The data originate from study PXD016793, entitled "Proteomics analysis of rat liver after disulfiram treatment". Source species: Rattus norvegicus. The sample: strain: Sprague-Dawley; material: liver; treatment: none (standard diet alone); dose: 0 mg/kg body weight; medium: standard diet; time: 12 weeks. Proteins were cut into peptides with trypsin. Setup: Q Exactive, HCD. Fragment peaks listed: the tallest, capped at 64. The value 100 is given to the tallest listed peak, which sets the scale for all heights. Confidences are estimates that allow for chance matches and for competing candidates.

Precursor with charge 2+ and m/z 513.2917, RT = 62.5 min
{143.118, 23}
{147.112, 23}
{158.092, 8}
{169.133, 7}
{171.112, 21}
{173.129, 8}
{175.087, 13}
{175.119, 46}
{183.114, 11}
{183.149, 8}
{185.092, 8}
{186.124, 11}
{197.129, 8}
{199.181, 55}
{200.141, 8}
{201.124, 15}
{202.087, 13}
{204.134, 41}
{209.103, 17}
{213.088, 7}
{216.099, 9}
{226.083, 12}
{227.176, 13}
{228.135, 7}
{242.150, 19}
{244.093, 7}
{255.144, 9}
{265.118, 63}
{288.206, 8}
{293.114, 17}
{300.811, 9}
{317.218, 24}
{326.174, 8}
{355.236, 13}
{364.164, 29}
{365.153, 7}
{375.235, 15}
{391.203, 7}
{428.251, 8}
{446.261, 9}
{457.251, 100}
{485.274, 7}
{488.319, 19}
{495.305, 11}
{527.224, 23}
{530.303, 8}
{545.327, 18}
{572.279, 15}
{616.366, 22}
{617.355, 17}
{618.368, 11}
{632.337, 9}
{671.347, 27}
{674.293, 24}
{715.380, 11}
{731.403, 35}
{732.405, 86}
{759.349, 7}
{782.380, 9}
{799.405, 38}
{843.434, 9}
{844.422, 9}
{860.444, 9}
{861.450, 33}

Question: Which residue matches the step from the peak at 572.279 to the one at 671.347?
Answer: The spacing comes out at 99.068. That corresponds to valine (V), residue mass 99.068.

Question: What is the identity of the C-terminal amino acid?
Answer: Arginine, R.

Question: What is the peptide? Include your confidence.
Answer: LLQVDPNAR
Estimated confidence: 0.99
Other contenders: n/a

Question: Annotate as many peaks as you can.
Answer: y1-NH3 (158.092), y1 (175.119), a2 (199.181), b2 (227.176), b3 (355.236), y7-H2O++ (391.203), y4 (457.251), y5 (572.279), y6 (671.347), y7-NH3 (782.380), y7 (799.405)